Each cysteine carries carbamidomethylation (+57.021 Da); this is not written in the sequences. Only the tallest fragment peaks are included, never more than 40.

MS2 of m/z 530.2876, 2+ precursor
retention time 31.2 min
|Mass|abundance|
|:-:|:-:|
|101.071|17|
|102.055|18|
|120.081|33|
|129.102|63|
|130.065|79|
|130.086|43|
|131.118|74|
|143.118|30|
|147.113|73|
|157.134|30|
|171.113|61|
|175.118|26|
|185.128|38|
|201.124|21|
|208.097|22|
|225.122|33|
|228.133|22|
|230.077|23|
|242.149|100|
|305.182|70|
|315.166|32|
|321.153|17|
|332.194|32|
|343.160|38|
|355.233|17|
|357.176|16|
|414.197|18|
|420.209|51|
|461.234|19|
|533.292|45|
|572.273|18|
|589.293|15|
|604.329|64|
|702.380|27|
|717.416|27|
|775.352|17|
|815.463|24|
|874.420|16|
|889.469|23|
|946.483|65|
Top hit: LGGDIALDGTK
Conf.: very high, 99%
Could also be: none found
Modified residues: none
Elemental formula: C45H78N12O17
Precursor mass error: -0.1 ppm
Bonds covered: 9 of 10
Protein match: Fucoxanthin-chlorophyll a-c binding protein B, chloroplastic (FCPB, Q08585)
Position in protein: 90-100
Organism: Phaeodactylum tricornutum
Neutral mass: 1058.561 Da
Residues whose order the peaks leave open: G9-T10
Fragment matches: y1-H2O (129.10) | y1-NH3 (130.09) | a2 (143.12) | y1 (147.11) | int. IA-CO (157.13) | b2 (171.11) | int. IA (185.13) | b3 (228.13) | int. GGD (230.08) | y3 (305.18) | a4 (315.17) | b4 (343.16) | int. GDIA (357.18) | y4 (420.21) | y5 (533.29) | y6 (604.33) | y7 (717.42) | y9 (889.47) | y10 (946.48)

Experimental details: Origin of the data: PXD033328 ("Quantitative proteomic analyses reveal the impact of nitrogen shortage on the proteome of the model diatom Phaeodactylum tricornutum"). The material is from Phaeodactylum tricornutum. Sample details: strain: Pt1 CCMP2561; material: cells; time: 7 days. The peptides come from proteins digested with trypsin. Instrument = Q Exactive HF; fragmentation = HCD.